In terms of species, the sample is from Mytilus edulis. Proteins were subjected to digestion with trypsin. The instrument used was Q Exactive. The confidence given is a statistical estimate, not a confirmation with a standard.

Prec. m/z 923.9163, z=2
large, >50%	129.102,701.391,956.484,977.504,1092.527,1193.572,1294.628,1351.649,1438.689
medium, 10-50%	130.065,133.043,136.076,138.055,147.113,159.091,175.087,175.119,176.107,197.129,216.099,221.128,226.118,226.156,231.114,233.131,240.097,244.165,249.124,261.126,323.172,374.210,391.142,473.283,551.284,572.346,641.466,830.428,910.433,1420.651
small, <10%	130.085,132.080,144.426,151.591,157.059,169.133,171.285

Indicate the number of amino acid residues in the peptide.
16 residues.

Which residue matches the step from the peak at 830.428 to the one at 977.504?
The match is phenylalanine (F): gap 147.076, residue mass 147.068.

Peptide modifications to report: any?
Reportable modification: yes; carbamidomethylation on C3.

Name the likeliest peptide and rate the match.
FTC(+57.02)SGTTDFEEVANLR (almost certain, 99%)

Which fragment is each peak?
m/z 175.119: y1
m/z 473.283: y4
m/z 572.346: y5
m/z 701.391: y6
m/z 830.428: y7
m/z 977.504: y8
m/z 1092.527: y9
m/z 1193.572: y10
m/z 1294.628: y11
m/z 1351.649: y12
m/z 1438.689: y13
m/z 249.124: b2
m/z 1420.651: y13-H2O
m/z 231.114: b2-H2O
m/z 391.142: b3-H2O
m/z 221.128: a2
m/z 133.043: imm. C(cam)

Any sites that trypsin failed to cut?
Zero missed sites.

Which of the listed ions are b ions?
b2.

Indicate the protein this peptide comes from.
NRCAM (MEDL_67310, A0A8S3VFB3), residues 1360 to 1375; number of other genes with the same peptide: 1.